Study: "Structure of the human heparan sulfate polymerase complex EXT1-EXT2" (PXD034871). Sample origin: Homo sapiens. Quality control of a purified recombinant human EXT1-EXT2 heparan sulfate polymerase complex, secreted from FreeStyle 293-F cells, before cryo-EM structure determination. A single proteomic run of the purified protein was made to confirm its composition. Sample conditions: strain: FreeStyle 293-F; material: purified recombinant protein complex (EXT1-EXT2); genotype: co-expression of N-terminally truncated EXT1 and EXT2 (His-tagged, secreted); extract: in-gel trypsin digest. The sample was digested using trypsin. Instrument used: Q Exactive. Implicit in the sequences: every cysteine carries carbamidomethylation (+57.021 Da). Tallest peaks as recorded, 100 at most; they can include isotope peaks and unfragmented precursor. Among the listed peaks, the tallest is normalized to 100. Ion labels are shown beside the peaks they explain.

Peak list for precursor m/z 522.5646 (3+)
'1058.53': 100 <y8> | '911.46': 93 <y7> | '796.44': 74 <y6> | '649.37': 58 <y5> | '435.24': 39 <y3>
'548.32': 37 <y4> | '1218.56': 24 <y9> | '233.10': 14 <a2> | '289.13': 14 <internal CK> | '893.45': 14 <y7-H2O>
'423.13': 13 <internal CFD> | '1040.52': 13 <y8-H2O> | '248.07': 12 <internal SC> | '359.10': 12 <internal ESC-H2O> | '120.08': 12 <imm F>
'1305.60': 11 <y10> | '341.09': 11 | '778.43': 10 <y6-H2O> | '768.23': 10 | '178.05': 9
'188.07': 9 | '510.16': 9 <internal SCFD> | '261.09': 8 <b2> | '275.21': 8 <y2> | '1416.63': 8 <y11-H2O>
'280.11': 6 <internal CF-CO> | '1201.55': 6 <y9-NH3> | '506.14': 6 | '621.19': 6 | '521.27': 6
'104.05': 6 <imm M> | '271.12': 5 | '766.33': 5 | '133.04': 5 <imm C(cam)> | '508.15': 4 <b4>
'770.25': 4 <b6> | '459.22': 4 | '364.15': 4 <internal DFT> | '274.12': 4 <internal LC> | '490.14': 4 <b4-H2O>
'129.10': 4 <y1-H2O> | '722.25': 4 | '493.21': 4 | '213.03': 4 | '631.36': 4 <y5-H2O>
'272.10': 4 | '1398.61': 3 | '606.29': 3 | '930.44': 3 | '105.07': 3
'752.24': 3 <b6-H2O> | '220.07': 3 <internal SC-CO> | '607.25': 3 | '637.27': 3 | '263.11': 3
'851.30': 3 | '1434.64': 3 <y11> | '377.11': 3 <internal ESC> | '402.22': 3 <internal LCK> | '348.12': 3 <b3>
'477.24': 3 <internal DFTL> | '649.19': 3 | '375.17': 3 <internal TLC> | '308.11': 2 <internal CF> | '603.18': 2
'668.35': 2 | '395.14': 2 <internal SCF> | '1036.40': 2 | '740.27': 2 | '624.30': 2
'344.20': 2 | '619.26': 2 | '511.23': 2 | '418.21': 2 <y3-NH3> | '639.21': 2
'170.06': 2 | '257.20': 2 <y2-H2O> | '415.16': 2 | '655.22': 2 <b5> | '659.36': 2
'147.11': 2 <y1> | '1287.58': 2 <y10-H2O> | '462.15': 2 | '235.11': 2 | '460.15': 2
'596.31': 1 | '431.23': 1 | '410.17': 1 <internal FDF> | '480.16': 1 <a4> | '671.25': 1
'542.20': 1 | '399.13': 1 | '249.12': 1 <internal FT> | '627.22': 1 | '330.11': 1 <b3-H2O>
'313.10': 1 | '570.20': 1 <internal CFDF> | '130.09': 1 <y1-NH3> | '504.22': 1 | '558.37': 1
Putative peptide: MESCFDFTLCKK (confidence 0.99)
Modified residues: only the fixed ones
Chemical formula: C67H104N16O21S3
Calculated mass: 1564.6724 Da
Precursor error: -0.3 ppm
Intensity explained: 82%
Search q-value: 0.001
Organism: Homo sapiens